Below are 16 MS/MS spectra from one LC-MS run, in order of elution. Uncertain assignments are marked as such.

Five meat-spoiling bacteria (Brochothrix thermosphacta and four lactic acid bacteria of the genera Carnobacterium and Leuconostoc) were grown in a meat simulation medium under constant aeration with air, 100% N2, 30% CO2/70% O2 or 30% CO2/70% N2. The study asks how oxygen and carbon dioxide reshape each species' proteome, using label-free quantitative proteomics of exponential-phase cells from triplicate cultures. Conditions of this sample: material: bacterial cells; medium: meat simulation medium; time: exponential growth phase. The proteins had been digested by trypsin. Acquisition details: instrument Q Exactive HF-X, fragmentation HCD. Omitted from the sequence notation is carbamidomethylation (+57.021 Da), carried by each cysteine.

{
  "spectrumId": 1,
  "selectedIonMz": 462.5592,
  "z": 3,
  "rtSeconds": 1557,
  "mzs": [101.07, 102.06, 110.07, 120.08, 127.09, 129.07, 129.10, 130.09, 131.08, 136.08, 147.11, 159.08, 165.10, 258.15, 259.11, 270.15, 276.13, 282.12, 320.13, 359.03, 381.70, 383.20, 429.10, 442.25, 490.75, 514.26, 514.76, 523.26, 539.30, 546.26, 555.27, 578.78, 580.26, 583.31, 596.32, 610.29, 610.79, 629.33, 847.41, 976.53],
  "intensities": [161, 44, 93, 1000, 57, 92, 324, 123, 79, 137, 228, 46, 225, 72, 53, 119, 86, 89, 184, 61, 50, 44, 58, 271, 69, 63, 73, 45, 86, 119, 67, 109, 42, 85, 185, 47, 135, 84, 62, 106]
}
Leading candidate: FQESDM[Oxidation]NKIEK as its M+1 isotope, 0.55; or other, 0.45
Ion assignments:
immonium F	120.08
y(1)-NH3	130.09
y(1)	147.11
y(2)-H2O	258.15
b(2)-NH3	259.11
b(2)	276.13
y(8)++	490.75
y(9)-CH4SO++	523.26
y(9)-H2O++	546.26
y(9)++	555.27
y(10)-H2O++	610.29
y(10)-H2O++ 13C	610.79

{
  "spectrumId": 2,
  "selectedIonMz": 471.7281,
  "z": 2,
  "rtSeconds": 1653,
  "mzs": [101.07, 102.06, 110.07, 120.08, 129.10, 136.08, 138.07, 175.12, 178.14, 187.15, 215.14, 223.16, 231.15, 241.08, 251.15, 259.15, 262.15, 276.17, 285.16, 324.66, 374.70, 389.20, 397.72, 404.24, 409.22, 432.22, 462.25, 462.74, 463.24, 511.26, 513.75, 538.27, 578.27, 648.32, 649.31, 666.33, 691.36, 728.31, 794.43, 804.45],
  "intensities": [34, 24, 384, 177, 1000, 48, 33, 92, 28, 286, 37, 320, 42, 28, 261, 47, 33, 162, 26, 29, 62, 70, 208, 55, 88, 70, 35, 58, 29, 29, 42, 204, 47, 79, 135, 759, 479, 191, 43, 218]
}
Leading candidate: none found

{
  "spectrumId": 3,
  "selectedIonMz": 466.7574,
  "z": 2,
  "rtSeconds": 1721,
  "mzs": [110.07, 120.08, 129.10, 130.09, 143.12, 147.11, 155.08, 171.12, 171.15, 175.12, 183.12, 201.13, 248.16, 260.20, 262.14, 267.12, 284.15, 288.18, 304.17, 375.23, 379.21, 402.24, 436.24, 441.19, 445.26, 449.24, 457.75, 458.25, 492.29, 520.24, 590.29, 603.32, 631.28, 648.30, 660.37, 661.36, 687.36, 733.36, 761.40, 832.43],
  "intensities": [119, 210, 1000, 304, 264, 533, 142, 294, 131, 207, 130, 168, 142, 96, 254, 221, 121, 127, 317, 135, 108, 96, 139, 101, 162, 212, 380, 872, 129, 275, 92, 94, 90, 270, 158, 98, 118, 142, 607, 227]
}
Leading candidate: VALQTDER as its M+1 isotope, 0.90
Ion assignments:
a(2)	143.12
b(2)	171.12
y(1)	175.12
y(2)	304.17
y(4)	520.24
y(5)-NH3	631.28
y(5)	648.30
y(7)	832.43

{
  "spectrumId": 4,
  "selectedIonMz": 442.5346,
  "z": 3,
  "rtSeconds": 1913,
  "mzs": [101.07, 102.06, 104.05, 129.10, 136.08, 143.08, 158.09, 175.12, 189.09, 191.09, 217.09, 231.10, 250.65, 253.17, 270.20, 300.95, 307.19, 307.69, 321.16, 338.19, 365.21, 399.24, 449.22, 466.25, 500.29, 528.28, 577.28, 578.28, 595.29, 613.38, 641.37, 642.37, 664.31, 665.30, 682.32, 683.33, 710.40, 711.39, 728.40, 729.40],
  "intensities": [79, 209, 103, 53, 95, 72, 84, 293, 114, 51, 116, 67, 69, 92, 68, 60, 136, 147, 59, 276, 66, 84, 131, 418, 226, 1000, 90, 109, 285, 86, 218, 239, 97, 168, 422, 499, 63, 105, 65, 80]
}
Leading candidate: MTEMEYHEVR as its M+1 isotope, 0.25; or other, 0.75
Ion assignments:
immonium M	104.05
immonium Y	136.08
y(1)-NH3	158.09
y(1)	175.12

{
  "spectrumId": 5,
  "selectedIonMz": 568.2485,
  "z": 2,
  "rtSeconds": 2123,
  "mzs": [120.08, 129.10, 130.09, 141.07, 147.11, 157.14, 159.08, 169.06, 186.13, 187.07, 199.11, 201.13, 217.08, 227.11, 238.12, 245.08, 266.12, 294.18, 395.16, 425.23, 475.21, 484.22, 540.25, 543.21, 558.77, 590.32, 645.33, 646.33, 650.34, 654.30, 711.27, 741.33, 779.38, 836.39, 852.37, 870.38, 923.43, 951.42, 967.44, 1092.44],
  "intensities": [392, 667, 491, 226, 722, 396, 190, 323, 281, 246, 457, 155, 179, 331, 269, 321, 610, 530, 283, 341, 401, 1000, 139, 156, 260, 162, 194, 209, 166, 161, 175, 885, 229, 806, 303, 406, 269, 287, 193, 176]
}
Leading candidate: AN[Ammonia-loss]PESNDMFK, 0.75; or other, 0.25
Ion assignments:
immonium F	120.08
y(1)-H2O	129.10
y(1)-NH3	130.09
a(2)	141.07
y(1)	147.11
b(2)	169.06
int PE-CO	199.11
int ES	217.08
int PE	227.11
a(3)	238.12
b(3)	266.12
y(2)	294.18
b(4)	395.16
y(3)	425.23
y(8)-H2O++	475.21
y(8)++	484.22
y(4)	540.25
int PESND	543.21
y(5)	654.30
b(7)	711.27
y(6)	741.33
y(7)-H2O	852.37
y(7)	870.38

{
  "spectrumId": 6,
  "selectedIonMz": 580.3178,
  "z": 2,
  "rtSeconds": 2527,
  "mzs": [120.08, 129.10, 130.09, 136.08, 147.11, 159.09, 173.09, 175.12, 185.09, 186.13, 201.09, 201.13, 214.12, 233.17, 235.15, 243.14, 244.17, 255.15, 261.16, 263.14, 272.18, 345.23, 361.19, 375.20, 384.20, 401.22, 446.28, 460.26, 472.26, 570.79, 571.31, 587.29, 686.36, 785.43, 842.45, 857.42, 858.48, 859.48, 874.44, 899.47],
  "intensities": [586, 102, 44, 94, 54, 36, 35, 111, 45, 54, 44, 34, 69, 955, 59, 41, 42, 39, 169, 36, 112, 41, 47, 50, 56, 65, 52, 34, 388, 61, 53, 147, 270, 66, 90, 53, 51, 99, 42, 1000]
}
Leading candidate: FIGGVVDAPER, 0.99
Ion assignments:
immonium F	120.08
y(1)	175.12
int GGV	214.12
a(2)	233.17
b(2)	261.16
b(4)	375.20
y(3)-NH3	384.20
y(3)	401.22
y(4)	472.26
p-H2O++	571.31
y(5)	587.29
y(6)	686.36
y(7)	785.43
y(8)	842.45
y(9)	899.47

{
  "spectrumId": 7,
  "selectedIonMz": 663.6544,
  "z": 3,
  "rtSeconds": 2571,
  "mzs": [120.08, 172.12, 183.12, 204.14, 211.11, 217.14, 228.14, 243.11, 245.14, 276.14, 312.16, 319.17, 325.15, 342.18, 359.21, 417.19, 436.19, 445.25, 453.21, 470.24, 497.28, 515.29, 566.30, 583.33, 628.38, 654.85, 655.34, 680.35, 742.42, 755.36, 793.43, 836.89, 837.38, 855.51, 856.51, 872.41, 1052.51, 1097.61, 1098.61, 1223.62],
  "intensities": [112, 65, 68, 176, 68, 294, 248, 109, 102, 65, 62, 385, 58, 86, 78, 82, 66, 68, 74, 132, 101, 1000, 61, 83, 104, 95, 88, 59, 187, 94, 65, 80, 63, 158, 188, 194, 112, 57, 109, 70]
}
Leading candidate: MIAYGLNPDTTYSDRDR as its M+1 isotope, 0.60; or other, 0.40
Ion assignments:
a(2)	217.14
b(2)	245.14
y(13)++	755.36
y(14)++	836.89
y(15)++	872.41

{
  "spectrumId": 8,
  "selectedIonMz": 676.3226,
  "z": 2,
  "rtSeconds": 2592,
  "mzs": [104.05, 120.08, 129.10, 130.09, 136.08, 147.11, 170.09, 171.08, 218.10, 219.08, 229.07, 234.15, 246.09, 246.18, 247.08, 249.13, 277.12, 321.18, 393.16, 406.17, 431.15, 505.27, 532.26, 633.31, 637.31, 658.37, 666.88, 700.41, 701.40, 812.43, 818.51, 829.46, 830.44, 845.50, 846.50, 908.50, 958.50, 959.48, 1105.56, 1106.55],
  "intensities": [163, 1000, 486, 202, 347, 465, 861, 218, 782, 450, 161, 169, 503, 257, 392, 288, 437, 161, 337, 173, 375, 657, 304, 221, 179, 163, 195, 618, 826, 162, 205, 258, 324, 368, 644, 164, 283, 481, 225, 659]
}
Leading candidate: NMFEEPN[Deamidated]QTIK, 0.45; or NMFEEPN[Deamidated]QTLK, 0.45; or NMFEEPNQ[Deamidated]TIK, 0.05
Ion assignments (best match):
immonium M	104.05
immonium F	120.08
y(1)-H2O	129.10
y(1)-NH3	130.09
y(1)	147.11
a(2)	218.10
b(2)-NH3	229.07
b(2)	246.09
int FE-CO	249.13
int FE	277.12
b(3)	393.16
int FEE	406.17
y(6)	701.40
y(7)-H2O	812.43
y(7)	830.44
y(8)	959.48
y(9)	1106.55

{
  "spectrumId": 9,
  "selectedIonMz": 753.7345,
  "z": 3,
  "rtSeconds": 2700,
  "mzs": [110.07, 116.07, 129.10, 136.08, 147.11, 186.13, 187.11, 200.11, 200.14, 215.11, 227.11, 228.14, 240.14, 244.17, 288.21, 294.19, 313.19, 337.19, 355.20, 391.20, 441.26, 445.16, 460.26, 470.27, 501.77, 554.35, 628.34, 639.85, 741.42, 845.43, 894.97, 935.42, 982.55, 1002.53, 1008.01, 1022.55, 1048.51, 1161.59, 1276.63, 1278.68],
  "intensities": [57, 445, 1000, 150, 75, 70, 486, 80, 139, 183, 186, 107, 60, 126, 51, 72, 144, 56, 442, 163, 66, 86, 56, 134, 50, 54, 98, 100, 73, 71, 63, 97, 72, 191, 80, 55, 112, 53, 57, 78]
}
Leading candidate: DVDDYKAQIIDGKVEVPEKP as its M+1 isotope, 0.99
Ion assignments:
y(1)	116.07
immonium Y	136.08
int GK	186.13
y(3)++	187.11
int AQ	200.11
int KA	200.14
b(2)	215.11
int PE	227.11
y(2)	244.17
int AQI	313.19
y(3)-H2O	355.20
b(4)	445.16
y(4)	470.27
b(15)++	845.43
b(16)++	894.97
b(8)	935.42
b(18)++	1008.01
y(18)++	1022.55
b(9)	1048.51
b(10)	1161.59
b(11)	1276.63

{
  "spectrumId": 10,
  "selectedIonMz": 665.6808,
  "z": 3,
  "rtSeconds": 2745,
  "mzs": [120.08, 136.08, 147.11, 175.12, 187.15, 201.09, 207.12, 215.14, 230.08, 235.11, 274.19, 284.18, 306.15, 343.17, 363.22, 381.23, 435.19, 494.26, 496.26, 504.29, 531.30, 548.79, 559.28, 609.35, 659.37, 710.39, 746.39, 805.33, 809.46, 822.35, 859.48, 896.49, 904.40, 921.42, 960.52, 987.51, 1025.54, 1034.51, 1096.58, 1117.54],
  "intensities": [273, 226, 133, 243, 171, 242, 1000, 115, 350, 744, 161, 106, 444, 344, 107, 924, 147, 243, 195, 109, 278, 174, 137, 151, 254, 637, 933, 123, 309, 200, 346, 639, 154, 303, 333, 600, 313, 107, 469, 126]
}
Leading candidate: QTEHYYVLTLSQQEVR as its M+1 isotope, 0.99
Ion assignments:
immonium Y	136.08
y(1)	175.12
y(2)	274.19
y(4)	531.30
b(9)-H2O++	559.28
y(11)-H2O++	659.37
y(6)	746.39
b(6)-NH3	805.33
b(6)	822.35
y(7)	859.48
b(7)-NH3	904.40
b(7)	921.42
y(8)	960.52
b(8)	1034.51
b(9)-H2O	1117.54

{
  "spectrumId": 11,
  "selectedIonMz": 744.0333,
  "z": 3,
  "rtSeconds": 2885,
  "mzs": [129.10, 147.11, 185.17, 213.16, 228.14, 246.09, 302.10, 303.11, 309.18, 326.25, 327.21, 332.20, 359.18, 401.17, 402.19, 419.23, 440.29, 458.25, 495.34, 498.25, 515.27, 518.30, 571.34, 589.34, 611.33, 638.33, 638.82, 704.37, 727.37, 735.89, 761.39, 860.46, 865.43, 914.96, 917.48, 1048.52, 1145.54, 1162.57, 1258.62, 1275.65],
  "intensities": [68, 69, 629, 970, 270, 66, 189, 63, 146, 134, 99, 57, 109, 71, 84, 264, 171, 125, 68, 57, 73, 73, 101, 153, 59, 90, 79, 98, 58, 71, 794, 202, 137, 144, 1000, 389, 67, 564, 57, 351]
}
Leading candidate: DGEVVMFENTRFEDIDGKK as its M+1 isotope, 0.60; or other, 0.40
Ion assignments:
y(1)-H2O	129.10
y(1)	147.11
b(3)	302.10
b(4)	401.17
y(14)++	865.43
y(15)++	914.96
y(18)-H2O++	1048.52

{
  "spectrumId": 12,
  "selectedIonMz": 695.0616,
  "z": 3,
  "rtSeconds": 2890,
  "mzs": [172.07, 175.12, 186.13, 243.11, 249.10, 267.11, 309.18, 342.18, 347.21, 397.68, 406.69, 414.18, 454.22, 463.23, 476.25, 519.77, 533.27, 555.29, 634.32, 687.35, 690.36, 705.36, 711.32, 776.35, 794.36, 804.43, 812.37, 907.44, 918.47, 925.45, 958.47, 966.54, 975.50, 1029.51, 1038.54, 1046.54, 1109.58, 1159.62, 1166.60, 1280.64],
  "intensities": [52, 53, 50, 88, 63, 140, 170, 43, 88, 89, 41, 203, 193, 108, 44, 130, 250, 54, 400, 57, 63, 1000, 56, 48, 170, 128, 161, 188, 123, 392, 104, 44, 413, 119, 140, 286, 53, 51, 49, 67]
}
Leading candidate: unknown

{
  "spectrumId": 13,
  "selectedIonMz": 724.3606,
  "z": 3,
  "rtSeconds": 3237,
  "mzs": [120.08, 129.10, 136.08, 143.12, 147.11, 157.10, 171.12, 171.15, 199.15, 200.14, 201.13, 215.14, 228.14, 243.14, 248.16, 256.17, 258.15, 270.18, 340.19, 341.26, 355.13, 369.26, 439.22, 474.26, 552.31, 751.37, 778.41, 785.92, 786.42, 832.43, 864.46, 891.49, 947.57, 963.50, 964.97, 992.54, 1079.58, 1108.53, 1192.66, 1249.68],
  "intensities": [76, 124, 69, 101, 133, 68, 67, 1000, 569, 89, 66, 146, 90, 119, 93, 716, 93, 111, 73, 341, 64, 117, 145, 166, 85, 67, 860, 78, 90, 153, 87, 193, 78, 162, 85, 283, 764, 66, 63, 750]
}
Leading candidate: VGASSMKDFGQVMGAVMPETK as its M+1 isotope, 0.90
Ion assignments:
immonium F	120.08
a(2)	129.10
y(1)	147.11
b(2)	157.10
a(3)	200.14
b(3)	228.14
y(2)	248.16
y(4)	474.26
y(8)	832.43
b(11)	1108.53

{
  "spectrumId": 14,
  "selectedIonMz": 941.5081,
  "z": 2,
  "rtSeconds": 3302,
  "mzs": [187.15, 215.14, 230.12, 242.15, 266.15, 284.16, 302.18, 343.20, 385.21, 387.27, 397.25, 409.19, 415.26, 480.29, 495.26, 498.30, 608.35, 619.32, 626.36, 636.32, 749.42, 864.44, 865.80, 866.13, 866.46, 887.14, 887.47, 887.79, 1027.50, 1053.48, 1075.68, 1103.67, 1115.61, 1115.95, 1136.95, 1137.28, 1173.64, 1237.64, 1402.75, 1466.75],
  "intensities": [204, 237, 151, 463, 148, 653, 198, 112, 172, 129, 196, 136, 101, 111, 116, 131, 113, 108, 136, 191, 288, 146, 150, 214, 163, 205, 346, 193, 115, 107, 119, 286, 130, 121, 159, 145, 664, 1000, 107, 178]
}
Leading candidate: LSTITQPLYDIGAVSM[Oxidation]R as its M+1 isotope, 0.90
Ion assignments:
int IGA	242.15
b(3)-H2O	284.16
b(3)	302.18
int ITQ	343.20
a(4)	387.27
b(4)-H2O	397.25
y(3)	409.19
b(4)	415.26
b(5)-H2O	498.30
y(11)++	619.32
b(6)-H2O	626.36
y(6)	636.32
y(8)	864.44
y(9)	1027.50
y(11)-CH4SO	1173.64
y(11)	1237.64
y(13)-CH4SO	1402.75
y(13)	1466.75

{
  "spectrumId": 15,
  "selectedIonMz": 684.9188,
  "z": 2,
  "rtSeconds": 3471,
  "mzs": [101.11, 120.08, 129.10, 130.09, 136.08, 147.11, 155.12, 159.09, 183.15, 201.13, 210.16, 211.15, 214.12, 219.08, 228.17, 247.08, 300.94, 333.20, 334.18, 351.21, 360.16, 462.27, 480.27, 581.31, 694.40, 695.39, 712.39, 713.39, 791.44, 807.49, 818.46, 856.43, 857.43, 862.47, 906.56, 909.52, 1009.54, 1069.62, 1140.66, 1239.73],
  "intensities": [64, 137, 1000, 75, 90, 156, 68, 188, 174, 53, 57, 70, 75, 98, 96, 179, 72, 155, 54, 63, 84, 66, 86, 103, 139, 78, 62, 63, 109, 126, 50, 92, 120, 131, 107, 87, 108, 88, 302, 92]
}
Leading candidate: KVAYVILTFWK as its M+1 isotope, 0.99
Ion assignments:
a(1)	101.11
immonium F	120.08
y(1)-H2O	129.10
y(1)-NH3	130.09
immonium Y	136.08
y(1)	147.11
immonium W	159.09
b(2)-H2O	210.16
b(2)-NH3	211.15
b(2)	228.17
y(2)	333.20
int VAY	334.18
b(4)	462.27
y(3)	480.27
y(4)	581.31
y(5)	694.40
y(6)	807.49
y(7)	906.56
y(8)	1069.62
y(9)	1140.66
y(10)	1239.73

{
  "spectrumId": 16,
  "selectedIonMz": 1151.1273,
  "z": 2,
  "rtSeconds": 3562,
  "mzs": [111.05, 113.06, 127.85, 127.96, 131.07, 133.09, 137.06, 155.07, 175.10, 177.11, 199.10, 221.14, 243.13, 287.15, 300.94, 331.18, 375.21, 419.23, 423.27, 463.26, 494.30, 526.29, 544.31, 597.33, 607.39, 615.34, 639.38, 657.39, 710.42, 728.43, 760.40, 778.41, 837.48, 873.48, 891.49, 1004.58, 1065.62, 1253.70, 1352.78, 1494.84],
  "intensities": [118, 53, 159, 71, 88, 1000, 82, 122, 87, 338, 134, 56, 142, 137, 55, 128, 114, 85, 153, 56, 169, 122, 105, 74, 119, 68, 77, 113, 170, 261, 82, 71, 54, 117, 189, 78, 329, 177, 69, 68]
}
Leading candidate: SLEFDTIAAVSTPPGEGAIGIVR as its M+1 isotope, 0.60; or other, 0.40
Ion assignments:
y(11)	1065.62
y(13)	1253.70
y(14)	1352.78
y(16)	1494.84